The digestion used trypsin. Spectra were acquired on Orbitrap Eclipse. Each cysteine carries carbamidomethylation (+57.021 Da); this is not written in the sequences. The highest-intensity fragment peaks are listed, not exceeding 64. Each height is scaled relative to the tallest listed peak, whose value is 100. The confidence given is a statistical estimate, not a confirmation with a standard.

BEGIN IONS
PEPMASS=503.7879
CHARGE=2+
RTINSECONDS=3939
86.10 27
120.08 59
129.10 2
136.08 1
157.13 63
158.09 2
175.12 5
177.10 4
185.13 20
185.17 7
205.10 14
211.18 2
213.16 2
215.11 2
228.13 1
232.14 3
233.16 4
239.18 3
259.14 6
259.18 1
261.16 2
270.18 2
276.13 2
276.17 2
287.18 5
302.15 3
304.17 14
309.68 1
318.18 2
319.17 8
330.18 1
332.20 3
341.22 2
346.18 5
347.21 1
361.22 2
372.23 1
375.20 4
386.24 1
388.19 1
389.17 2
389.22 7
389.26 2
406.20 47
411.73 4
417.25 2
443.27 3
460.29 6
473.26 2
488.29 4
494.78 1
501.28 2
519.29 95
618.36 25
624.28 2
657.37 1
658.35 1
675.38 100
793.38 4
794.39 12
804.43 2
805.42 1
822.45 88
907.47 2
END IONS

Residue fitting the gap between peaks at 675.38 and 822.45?
That is a gap of 147.07, so it matches phenylalanine (F) (residue mass 147.07).

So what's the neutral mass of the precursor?
Taking the proton mass 1.00728 off the m/z and then multiplying by 2 gives 1005.561 Da.

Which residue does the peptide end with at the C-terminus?
R = arginine.

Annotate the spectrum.
175.12  y1
232.14  y2
319.17  y3
406.20  y4
519.29  y5
618.36  y6
309.68  y6^2
675.38  y7
822.45  y8
411.73  y8^2
185.13  b2
332.20  b3
389.22  b4
488.29  b5
158.09  y1-NH3
215.11  y2-NH3
302.15  y3-NH3
388.19  y4-H2O
389.17  y4-NH3
501.28  y5-H2O
657.37  y7-H2O
658.35  y7-NH3
804.43  y8-H2O
805.42  y8-NH3
157.13  a2
361.22  a4
460.29  a5
494.78  prec-H2O^2
177.10  int(FG-CO)
185.17  int(VI-CO)
205.10  int(FG)
213.16  int(VI)
233.16  int(LF-CO)
261.16  int(LF)
270.18  int(GVI)
304.17  int(FGV)
318.18  int(LFG)
417.25  int(LFGV)
86.10  L/I immonium
120.08  F immonium

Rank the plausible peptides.
- ALFGVISSGR (0.99)

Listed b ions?
b2, b3, b4 and b5.

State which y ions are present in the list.
y1, y2, y3, y4, y5, y6, y7 and y8.

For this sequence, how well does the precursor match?
Calculated m/z: 503.7876; error: +0.5 ppm.

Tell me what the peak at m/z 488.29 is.
The peak at m/z 488.29 is b5: the first 5 residues (ALFGV), charge 1+.